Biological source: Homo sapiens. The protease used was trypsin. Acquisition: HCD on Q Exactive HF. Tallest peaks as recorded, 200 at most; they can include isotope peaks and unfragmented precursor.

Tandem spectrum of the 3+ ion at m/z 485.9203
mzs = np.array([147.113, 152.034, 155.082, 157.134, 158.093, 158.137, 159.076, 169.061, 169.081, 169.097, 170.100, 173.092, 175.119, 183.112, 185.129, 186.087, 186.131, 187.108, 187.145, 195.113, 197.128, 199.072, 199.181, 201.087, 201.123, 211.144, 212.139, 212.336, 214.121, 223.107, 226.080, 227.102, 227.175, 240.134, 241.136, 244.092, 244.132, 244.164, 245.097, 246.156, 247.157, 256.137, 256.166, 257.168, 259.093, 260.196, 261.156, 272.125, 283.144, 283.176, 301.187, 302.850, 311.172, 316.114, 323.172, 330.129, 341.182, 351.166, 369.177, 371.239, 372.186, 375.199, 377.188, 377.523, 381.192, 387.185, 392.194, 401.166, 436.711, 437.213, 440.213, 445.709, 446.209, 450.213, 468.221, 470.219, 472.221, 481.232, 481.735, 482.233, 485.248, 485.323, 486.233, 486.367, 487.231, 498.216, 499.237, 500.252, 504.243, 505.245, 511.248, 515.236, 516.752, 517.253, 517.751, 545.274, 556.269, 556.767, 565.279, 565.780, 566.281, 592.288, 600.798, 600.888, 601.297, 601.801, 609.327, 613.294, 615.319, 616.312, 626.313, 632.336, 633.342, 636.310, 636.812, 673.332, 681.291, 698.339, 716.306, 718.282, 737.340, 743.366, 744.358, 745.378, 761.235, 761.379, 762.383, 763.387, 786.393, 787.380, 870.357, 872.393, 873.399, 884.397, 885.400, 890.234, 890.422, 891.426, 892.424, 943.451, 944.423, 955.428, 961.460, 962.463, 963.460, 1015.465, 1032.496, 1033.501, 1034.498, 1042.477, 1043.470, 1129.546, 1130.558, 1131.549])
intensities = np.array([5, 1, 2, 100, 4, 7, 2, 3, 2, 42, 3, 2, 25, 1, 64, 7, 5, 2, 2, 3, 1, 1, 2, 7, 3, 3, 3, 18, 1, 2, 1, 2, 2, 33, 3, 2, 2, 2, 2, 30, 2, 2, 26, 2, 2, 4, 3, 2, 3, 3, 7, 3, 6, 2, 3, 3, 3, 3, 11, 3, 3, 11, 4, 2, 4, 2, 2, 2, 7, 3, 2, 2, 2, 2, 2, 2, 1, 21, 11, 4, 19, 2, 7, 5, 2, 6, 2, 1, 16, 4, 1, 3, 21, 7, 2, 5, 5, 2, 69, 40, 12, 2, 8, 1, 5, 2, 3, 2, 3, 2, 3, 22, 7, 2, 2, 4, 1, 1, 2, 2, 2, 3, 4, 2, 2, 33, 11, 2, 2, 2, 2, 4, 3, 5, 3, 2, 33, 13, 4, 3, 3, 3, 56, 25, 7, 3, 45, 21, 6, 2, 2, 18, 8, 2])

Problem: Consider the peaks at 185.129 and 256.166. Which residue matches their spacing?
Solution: For a gap of 71.037, the match is alanine (A), with residue mass 71.037.

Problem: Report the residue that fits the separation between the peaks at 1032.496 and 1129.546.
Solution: Observed difference: 97.050. Matching residue: proline (P). Residue mass: 97.053.

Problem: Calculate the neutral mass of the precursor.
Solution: The m/z less the proton mass (1.00728), all multiplied by 3, is 1454.739 Da.

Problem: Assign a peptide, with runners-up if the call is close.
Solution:
1) ALAAPAAEEKEEAR - 0.99

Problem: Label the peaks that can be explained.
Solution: 157.134 a2, 565.279 y10++, 185.129 b2, 961.460 y8, 1032.496 y9, 169.097 internal-AP, 565.780 y10++ 13C, 890.422 y7, 240.134 internal-AAP, 761.379 y6, 246.156 y2, 256.166 b3, 962.463 y8 13C, 175.119 y1, 632.336 y5, 516.752 y9++, 1033.501 y9 13C, 481.232 y8++, 1129.546 y10, 504.243 y4, 891.426 y7 13C, 566.281 y10++ 13C2, 762.383 y6 13C, 369.177 internal-PAAE, 481.735 y8++ 13C, 375.199 y3, 600.798 y11++, 1130.558 y10 13C, 517.253 y9++ 13C, 158.137 a2 13C, 436.711 y7-H2O++, 486.233 y4-H2O, 963.460 y8 13C2, 201.087 internal-AE, 633.342 y5 13C, 1034.498 y9 13C2, 498.216 internal-PAAEE, 311.172 internal-AAPA, 556.269 y10-H2O++, 601.297 y11++ 13C, 186.131 b2 13C, 158.093 y1-NH3, 482.233 y8++ 13C2, 505.245 y4 13C, 744.358 y6-NH3, 892.424 y7 13C2, 381.192 y6++, 626.313 internal-PAAEEK, 330.129 internal-AEE, 437.213 y7-H2O++ 13C, 372.186 y6-H2O++, 170.100 internal-AP 13C, 1015.465 y9-NH3, 241.136 internal-AAP 13C, 743.366 y6-H2O, 943.451 y8-H2O, 636.812 y12++ 13C, 272.125 internal-AAE, 592.288 y11-NH3++, 556.767 y10-H2O++ 13C, 636.310 y12++, 247.157 y2 13C, 517.751 y9++ 13C2, 763.387 y6 13C2, 601.801 y11++ 13C2, 259.093 internal-EE, 401.166 internal-AAEE, 257.168 b3 13C, 173.092 internal-AE-CO, 387.185 internal-EEK

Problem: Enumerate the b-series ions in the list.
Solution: b2 and b3.